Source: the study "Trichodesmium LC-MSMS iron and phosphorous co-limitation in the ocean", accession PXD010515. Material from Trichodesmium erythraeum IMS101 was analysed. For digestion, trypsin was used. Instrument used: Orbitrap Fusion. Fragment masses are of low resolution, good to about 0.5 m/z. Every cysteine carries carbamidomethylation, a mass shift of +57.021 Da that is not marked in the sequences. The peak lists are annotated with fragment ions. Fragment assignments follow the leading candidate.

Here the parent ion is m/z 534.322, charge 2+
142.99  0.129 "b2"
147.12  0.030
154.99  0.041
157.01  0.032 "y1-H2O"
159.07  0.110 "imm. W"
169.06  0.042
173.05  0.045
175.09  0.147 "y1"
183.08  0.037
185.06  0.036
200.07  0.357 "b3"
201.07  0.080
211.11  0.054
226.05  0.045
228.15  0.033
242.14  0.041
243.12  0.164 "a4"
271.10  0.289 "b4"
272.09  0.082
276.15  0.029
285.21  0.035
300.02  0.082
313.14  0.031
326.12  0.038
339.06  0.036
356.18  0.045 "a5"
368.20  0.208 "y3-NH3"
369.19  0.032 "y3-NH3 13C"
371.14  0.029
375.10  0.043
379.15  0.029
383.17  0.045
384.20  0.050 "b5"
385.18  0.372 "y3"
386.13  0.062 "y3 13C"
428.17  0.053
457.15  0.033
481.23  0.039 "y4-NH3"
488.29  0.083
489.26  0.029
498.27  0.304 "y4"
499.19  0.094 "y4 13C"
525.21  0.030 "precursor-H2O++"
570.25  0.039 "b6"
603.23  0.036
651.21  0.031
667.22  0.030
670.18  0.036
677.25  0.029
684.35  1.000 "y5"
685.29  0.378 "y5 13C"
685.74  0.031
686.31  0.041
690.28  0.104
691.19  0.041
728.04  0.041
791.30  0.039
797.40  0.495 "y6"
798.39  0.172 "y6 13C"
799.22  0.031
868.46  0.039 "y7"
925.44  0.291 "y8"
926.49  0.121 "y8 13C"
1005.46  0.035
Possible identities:
  AAGAIWIPLR - 99%
Mods: none
Formula: C51H82N14O11
Calculated mass: 1066.6287 Da
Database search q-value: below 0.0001
Precursor neutral mass: 1066.629 Da
Order not shown by the fragments: P8-L9